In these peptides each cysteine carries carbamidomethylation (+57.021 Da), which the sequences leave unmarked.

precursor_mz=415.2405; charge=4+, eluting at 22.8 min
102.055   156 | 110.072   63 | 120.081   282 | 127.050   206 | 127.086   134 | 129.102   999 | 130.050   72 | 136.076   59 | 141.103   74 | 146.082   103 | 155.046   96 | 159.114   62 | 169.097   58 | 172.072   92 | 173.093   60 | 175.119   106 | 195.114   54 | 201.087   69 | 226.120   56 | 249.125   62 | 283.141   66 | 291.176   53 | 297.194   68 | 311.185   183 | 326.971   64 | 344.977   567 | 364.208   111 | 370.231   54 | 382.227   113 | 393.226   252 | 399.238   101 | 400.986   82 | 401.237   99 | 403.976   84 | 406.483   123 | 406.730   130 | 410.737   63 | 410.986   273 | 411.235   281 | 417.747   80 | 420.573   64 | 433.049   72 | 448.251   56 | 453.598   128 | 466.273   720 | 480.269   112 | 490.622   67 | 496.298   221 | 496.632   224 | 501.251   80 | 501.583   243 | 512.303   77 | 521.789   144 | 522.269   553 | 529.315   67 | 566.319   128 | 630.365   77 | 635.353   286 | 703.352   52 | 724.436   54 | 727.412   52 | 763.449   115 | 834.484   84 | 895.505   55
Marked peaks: y1+ = 175.119, y3+ = 393.226, y4+ = 522.269, y5+ = 635.353, y6+ = 763.449, y6++ = 382.227, y7+ = 834.484, y7++ = 417.747, y8++ = 466.273, y8+++ = 311.185, y10++ = 566.319, y11++ = 630.365, y11+++ = 420.573, y12+++ = 453.598, y13+++ = 496.298, y14++++ = 400.986, b2+ = 172.072, b4+ = 399.238, b7+ = 727.412, b7++ = 364.208, b9+ = 895.505, b9++ = 448.251, b10++ = 512.303, y9-H2O++ = 521.789, b2-NH3+ = 155.046, b3-NH3+ = 283.141, b6-NH3++ = 291.176, precursor-H2O++++ = 410.737, precursor-NH3++++ = 410.986, int(PA-CO) = 141.103, int(PA) = 169.097, int(AE-CO) = 173.093, int(AE) = 201.087, int(PAK) = 297.194, imm. E = 102.055, imm. F = 120.081, y14++++ isotope = 401.237, precursor-NH3++++ isotope = 411.235, y13+++ isotope = 496.632
Top hit: GNKVKAEPAKIEAFR
ID confidence: very strong, 99%
Mods: none
Theoretical neutral mass: 1656.9311 Da
Mass error: +1.1 ppm
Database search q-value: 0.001
Protein match: Phosphoglycerate kinase 1 (PGK1, P00558)
Species: Homo sapiens
Neutral mass: 1656.933 Da

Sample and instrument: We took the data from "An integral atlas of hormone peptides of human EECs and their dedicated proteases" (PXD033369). Material from Homo sapiens was analysed. Human ileum-derived organoids with doxycycline-inducible NEUROG3 were differentiated into enteroendocrine cells to study prohormone processing. CRISPR-Cas9 knockouts of hormone-processing proteases (PCSK1, PCSK2, PCSK1/PCSK2, CPE, CPB1 and others) were compared with parental and wild-type sibling clones by peptidomics of intracellular lysates and stimulated secretomes, in technical triplicates. Digestion: none; peptides measured without protease treatment. The experiment used Orbitrap Exploris 480 as its mass spectrometer.